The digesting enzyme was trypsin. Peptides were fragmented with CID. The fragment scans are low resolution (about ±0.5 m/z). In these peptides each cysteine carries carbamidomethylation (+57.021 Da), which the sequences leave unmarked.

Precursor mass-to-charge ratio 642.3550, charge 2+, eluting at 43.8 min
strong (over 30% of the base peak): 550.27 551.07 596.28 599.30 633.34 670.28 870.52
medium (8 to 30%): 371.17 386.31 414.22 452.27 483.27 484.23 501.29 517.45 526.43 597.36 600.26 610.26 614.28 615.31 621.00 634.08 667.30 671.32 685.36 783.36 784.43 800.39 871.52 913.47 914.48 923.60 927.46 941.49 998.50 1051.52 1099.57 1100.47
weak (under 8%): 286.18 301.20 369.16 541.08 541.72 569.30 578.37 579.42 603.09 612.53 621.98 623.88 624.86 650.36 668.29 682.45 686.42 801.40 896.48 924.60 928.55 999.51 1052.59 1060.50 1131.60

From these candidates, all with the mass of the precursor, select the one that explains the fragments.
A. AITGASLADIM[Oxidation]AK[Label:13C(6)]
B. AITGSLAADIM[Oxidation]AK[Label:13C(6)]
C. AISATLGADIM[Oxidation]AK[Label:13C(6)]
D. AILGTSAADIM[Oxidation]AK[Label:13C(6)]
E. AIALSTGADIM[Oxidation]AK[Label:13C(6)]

Select A (AITGASLADIM[Oxidation]AK[Label:13C(6)]).

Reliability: 99%
What each peak is: 286.18 b3, 371.17 y3, 386.31 a5, 414.22 b5, 483.27 b6-H2O, 484.23 y4, 501.29 b6, 550.27 y11++, 596.28 b7-H2O, 597.36 b7-H2O isotope, 599.30 y5, 600.26 y5 isotope, 614.28 b7, 615.31 b7 isotope, 633.34 p-H2O++, 667.30 b8-H2O, 668.29 b8-H2O isotope, 670.28 y6, 671.32 y6 isotope, 685.36 b8, 686.42 b8 isotope, 783.36 y7, 784.43 y7 isotope, 800.39 b9, 801.40 b9 isotope, 870.52 y8, 871.52 y8 isotope, 896.48 b10-NH3, 913.47 b10, 914.48 b10 isotope, 941.49 y9, 998.50 y10, 999.51 y10 isotope, 1060.50 b11, 1099.57 y11, 1100.47 y11 isotope, 1131.60 b12